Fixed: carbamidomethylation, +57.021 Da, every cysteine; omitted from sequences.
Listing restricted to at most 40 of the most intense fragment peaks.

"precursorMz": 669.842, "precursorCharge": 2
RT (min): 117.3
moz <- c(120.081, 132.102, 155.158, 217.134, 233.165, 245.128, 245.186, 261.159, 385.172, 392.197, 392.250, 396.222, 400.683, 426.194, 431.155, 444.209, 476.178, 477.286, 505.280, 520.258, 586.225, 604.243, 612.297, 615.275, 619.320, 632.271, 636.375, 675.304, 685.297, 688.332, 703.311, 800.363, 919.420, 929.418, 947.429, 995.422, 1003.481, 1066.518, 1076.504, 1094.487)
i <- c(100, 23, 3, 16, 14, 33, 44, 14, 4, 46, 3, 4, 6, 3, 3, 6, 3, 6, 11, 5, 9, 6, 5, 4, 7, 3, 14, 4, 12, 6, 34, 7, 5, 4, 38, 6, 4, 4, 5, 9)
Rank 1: AGVTDCVPFFLL, 0.99
Mods: only the fixed ones; Chemical formula: C63H95N13O17S; Monoisotopic mass: 1337.6690 Da; Matched intensity: 85%; Cleavages seen: 7 of 11; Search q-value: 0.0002; Protein match: Hemerythrin-like domain-containing protein (SMACR_01557, A0A8S8ZWT3); Position in protein: 230-241; Organism: Sordaria macrospora; Measured neutral mass: 1337.669 Da; Order not shown by the fragments: A1-D5
Matched peaks: 120.08 Imm-F, 132.10 y(1), 217.13 internal PF-28, 233.17 internal FL-28, 245.13 internal PF, 245.19 y(2), 261.16 internal FL, 392.20 internal PFF, 392.25 y(3), 426.19 b(5)-18, 444.21 b(5), 476.18 internal VTDC, 505.28 internal PFFL, 586.23 b(6)-18, 604.24 b(6), 636.38 y(5), 685.30 b(7)-18, 703.31 b(7), 800.36 b(8), 929.42 b(9)-18, 947.43 b(9), 1076.50 b(10)-18, 1094.49 b(10)

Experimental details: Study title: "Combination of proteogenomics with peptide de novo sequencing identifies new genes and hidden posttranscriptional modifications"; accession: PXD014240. Derived from Sordaria macrospora. Experimental condition: strain: R19027 (wild type); genotype: wild type; genome: PRJNA391581; material: mycelium; time: 7 days; medium: BMM liquid medium; method: trypsin digestion, pH 8. The protease used was trypsin.